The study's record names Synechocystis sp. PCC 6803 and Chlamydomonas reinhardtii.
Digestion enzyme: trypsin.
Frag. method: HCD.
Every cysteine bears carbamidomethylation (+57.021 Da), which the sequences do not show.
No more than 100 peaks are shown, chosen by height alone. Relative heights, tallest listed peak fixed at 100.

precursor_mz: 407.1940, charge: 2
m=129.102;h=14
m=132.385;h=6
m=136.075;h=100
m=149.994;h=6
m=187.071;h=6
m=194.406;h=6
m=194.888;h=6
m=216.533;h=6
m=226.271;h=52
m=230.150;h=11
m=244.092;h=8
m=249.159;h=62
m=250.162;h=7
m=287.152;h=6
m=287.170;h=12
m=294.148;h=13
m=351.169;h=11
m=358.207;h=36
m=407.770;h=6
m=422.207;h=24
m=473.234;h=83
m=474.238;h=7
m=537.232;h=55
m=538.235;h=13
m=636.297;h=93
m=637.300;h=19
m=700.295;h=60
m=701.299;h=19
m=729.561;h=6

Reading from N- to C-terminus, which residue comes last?
Lysine, symbol K.

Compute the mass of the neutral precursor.
M = (m/z − 1.00728) × 2 = 812.373 Da.

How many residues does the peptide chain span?
A total of 7 residues.

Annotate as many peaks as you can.
294.148 [y2]; 351.169 [y3]; 422.207 [y4]; 537.232 [y5]; 700.295 [y6]; 129.102 [y1-18]; 230.150 [y2-64]; 287.170 [y3-64]; 358.207 [y4-64]; 473.234 [y5-64]; 636.297 [y6-64]; 249.159 [a2]; 187.071 [int(DA)]; 244.092 [int(DAG)]; 136.075 [imm Y]; 250.162 [a2 isotope]; 474.238 [y5-64 isotope]; 538.235 [y5 isotope]; 637.300 [y6-64 isotope]; 701.299 [y6 isotope]

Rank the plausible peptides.
- IYDAGM(ox)K - 99%

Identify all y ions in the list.
y2, y3, y4, y5 and y6.